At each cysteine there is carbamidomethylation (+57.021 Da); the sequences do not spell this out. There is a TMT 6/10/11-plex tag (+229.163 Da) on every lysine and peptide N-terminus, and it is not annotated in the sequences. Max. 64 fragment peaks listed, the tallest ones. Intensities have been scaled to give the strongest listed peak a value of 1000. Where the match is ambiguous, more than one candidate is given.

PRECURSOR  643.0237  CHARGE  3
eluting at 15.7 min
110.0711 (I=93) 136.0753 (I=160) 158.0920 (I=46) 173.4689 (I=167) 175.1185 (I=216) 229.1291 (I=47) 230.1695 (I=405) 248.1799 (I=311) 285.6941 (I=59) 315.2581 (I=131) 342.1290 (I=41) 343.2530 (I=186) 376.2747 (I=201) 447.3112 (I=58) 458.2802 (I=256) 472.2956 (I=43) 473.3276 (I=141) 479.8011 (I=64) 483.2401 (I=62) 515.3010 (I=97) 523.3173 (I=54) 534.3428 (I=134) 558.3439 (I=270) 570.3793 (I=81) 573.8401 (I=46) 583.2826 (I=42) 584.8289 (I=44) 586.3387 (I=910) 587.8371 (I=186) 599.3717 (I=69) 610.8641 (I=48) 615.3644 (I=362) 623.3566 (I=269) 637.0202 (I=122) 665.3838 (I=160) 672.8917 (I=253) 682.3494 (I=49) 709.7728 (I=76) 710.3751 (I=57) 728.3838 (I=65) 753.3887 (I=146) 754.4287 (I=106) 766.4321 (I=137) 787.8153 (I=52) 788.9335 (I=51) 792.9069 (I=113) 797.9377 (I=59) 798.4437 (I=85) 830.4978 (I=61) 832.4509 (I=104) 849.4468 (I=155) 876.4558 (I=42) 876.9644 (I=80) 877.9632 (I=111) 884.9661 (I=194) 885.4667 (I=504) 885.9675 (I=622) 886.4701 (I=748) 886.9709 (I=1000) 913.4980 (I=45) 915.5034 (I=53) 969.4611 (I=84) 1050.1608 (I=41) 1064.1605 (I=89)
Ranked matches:
  IEKESEAVYSSAR (confidence 0.99)
PTMs: only the fixed ones; Elemental formula: C78[13C]8H141N19[15N]2O28; Theoretical neutral mass: 1926.0464 Da; Share of listed intensity explained: 29%; Bond coverage: 10 of 12; Source protein: methylcrotonoyl-CoA carboxylase (CTHT_0013320, G0S1E6); Taxon: Chaetomium thermophilum; Measured neutral mass: 1926.049 Da; Order not shown by the fragments: K3-E4, S11-A12
Peaks accounted for: 136.0753 -> imm Y; 158.0920 -> y1-NH3; 175.1185 -> y1; 229.1291 -> y2-NH3; 230.1695 -> whole tag; 315.2581 -> a1; 343.2530 -> b1; 472.2956 -> b2; 479.8011 -> b4^2+; 523.3173 -> b5^2+; 583.2826 -> y5; 587.8371 -> b6^2+; 623.3566 -> b7^2+; 637.0202 -> prec-H2O^3+; 672.8917 -> b8^2+; 682.3494 -> y6; 728.3838 -> y11^2+; 753.3887 -> y7; 754.4287 -> b9^2+; 788.9335 -> b10-H2O^2+; 792.9069 -> y12^2+; 797.9377 -> b10^2+; 798.4437 -> b10^2+ 13C; 832.4509 -> b11-H2O^2+; 876.9644 -> b12^2+; 969.4611 -> y9

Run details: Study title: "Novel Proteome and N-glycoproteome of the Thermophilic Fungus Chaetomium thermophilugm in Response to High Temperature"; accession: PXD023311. The biological source of the sample is Thermochaetoides thermophila. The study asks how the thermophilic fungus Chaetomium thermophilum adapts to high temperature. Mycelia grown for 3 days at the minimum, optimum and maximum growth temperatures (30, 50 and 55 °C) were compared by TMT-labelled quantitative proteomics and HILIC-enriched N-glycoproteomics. The peptides come from proteins digested with trypsin. Setup: Q Exactive Plus, HCD.